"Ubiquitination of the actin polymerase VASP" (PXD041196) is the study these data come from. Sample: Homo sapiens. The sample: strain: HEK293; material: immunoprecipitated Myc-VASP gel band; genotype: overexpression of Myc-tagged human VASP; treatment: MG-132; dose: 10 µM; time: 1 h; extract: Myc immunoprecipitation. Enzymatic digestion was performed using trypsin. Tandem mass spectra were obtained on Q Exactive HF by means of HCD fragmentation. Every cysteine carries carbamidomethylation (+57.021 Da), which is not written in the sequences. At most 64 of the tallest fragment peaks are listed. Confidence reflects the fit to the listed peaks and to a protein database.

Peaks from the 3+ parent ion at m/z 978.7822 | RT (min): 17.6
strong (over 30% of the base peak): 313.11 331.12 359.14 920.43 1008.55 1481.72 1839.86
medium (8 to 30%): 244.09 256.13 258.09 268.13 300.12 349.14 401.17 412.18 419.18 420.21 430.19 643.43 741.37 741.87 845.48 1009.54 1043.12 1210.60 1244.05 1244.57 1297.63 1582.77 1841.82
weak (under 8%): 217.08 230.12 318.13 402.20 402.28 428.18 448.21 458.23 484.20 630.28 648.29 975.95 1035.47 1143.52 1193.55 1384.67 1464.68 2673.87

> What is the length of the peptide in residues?
Number of residues: 27.

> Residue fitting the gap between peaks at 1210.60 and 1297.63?
Subtraction gives 87.03, which matches the residue mass of serine (S) (87.03).

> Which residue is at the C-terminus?
Lysine (K)

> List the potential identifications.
{"SSSSVTTSETQPCTPSSSDYSDLQRVK": "confident"}

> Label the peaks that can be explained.
int(SE)	217.08
int(TQ)	230.12
b3-18	244.09
int(PC)	258.09
int(TSE-18)	300.12
int(TSE)	318.13
b4-18	331.12
b4	349.14
int(PCT)	359.14
y3	402.28
int(TTSE)	419.18
a5	420.21
b5-18	430.19
b5	448.21
y5	643.43
y13^2	741.37
y13^2 13C	741.87
y7	845.48
y16^2	920.43
y17-17^2	975.95
y8	1008.55
y21^2	1193.55
y10	1210.60
y11	1297.63
y12	1384.67
y13	1481.72
y14	1582.77
y16	1839.86

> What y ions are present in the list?
y3, y5, y7, y8, y10, y11, y12, y13, y14, y16 and y21.

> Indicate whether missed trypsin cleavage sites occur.
After R25; 1 in total.

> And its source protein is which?
Vasodilator-stimulated phosphoprotein (VASP, P50552), residues 322 to 348.